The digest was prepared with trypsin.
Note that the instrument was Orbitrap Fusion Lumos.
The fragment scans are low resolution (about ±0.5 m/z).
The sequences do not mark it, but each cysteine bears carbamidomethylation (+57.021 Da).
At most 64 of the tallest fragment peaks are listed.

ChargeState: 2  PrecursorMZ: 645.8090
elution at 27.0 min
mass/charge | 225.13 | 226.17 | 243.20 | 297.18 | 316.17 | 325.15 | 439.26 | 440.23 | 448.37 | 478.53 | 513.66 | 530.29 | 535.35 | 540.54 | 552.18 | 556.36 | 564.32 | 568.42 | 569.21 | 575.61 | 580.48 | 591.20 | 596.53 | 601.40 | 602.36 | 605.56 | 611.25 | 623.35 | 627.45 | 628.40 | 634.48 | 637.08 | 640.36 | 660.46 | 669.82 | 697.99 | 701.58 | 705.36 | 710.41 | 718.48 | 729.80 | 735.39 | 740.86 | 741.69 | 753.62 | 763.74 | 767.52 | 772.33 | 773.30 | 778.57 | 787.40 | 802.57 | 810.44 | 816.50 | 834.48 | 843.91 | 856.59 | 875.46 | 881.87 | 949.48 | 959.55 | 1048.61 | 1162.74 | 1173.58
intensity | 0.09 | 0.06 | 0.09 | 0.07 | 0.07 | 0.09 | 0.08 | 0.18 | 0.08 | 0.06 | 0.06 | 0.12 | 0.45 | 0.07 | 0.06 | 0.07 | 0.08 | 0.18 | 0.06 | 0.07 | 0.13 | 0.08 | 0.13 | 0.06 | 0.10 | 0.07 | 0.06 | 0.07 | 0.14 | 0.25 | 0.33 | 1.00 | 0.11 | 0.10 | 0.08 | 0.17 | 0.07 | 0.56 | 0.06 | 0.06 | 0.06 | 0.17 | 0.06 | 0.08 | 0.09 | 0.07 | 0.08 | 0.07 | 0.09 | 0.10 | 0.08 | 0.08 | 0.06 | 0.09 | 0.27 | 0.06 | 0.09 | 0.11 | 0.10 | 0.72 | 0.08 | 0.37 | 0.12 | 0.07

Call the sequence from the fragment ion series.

Precursor (2+) at m/z 645.8090: neutral mass 1289.603 Da.

y series from the C-terminal end, starting value H2O + H+ (19.018):
y ion 448.37: +429.35 = a gap that this step does not resolve
y ion 535.35: +86.98 = S
y ion 634.48: +99.13 = V
y ion 705.36: +70.88 = A
y ion 834.48: +129.12 = E
y ion 949.48: +115.00 = D
y ion 1048.61: +99.13 = V
y ion 1162.74: +114.13 = N
Last y ion to whole peptide (MH+): 127.87 = K/Q

What the steps support is (K/Q)NVDEAVS[429.35]; they leave the rest open.

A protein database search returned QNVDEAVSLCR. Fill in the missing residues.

The gap of 429.35 is LC(cam)R, calculated 429.216.
The whole peptide comes to 1289.603 Da, against 1289.603 measured.

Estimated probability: 0.99
Assigned peaks: 225.13 (b2-H2O); 243.20 (b2); 325.15 (b3-NH3); 439.26 (b4-H2O); 440.23 (b4-NH3); 448.37 (y3); 535.35 (y4); 634.48 (y5); 637.08 (prec-H2O^2); 640.36 (b6-NH3); 705.36 (y6); 816.50 (y7-H2O); 834.48 (y7); 949.48 (y8); 1048.61 (y9); 1162.74 (y10)